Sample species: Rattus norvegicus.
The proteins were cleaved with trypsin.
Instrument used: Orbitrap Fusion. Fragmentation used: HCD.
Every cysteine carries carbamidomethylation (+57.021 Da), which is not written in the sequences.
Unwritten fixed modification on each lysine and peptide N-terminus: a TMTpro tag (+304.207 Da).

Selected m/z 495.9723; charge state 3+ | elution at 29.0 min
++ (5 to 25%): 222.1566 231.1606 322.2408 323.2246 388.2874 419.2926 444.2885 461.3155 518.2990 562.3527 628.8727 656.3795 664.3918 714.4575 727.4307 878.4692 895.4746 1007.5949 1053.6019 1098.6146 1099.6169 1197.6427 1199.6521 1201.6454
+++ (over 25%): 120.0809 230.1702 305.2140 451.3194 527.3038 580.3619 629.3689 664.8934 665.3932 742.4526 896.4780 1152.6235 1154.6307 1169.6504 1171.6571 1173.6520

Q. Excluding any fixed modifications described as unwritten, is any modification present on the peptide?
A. No, nothing to report.

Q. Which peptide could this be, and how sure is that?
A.
* RQGLFEK	very strong

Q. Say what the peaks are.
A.
* 120.0809 = imm. F
* 231.1606 = b1(2+)
* 305.2140 = tag ion
* 451.3194 = y1
* 461.3155 = b1
* 518.2990 = b6(2+)
* 562.3527 = y2-18
* 580.3619 = y2
* 629.3689 = b3-17
* 727.4307 = y3
* 742.4526 = b4-17

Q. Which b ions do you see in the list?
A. b1 and b6.